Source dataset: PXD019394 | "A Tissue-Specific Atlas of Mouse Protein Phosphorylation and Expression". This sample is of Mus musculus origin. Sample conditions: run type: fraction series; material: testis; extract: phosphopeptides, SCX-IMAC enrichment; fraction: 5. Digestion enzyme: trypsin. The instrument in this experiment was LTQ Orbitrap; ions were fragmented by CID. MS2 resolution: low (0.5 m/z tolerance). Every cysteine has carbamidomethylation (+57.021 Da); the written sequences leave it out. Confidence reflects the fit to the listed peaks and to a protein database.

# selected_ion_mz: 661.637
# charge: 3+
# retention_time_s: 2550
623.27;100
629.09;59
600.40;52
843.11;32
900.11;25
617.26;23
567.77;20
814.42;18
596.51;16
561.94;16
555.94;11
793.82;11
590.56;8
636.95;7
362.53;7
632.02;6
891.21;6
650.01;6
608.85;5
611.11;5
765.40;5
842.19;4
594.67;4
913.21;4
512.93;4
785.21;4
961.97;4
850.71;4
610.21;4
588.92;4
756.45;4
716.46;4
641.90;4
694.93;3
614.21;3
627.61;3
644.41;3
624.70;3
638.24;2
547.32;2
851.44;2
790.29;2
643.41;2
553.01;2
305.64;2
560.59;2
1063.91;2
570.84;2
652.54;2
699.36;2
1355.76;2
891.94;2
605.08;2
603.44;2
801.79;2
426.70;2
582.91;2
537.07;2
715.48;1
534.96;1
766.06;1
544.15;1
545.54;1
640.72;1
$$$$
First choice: AINGPTS[Phospho]AS[Phospho]GDEIPKLPR, probability 70%; or AINGPT[Phospho]SAS[Phospho]GDEIPKLPR, probability 30%
Assignments (first sequence):
512.93: y9++
547.32: y10-H3PO4++
567.77: y16-H3PO4+++
596.51: y10++
600.40: y16+++
610.21: y5+
623.27: b7-H3PO4+
629.09: precursor-H3PO4+++
765.40: y14-H3PO4++
793.82: y15-H3PO4++
814.42: y14++
843.11: y15++
900.11: y16++